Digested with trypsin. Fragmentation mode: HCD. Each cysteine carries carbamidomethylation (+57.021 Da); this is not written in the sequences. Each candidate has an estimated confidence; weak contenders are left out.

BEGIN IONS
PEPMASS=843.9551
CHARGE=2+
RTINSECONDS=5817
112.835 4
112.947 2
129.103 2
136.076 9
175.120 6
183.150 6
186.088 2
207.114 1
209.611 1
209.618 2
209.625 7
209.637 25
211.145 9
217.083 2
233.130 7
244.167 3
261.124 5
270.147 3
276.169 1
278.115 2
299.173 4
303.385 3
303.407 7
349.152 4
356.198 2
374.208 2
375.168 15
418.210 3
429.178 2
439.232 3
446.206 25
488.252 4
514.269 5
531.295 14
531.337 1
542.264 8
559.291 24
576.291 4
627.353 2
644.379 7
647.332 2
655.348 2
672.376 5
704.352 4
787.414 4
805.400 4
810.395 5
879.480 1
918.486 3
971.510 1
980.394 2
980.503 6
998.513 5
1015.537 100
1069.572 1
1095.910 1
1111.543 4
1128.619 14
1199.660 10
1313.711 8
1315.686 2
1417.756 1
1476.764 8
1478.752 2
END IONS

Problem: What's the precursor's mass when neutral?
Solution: 1685.896 Da [(m/z − 1.00728) × 2].

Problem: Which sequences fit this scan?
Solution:
#1 IPYNALPLTQHYTR (99%)

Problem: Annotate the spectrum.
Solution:
- 136.076: imm Y
- 175.120: y1
- 183.150: a2
- 186.088: int. NA
- 211.145: b2
- 233.130: int. PY-CO
- 261.124: int. PY
- 276.169: y2
- 278.115: int. YN
- 299.173: int. NAL
- 349.152: int. YNA
- 356.198: b3-H2O
- 374.208: b3
- 375.168: int. PYN
- 439.232: y3
- 446.206: int. PYNA
- 488.252: b4
- 531.295: a5
- 542.264: b5-NH3
- 559.291: b5
- 576.291: y4
- 644.379: a6
- 655.348: b6-NH3
- 672.376: b6
- 704.352: y5
- 787.414: y13^2
- 805.400: y6
- 918.486: y7
- 998.513: y8-NH3
- 1015.537: y8
- 1128.619: y9
- 1199.660: y10
- 1313.711: y11
- 1476.764: y12

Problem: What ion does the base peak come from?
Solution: The ion at m/z 1015.537 is y8, corresponding to the last 8 residues (PLTQHYTR), charge 1+.

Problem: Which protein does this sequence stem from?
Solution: GH05406p (mRpS30, Q9VXP3), residues 89 to 102.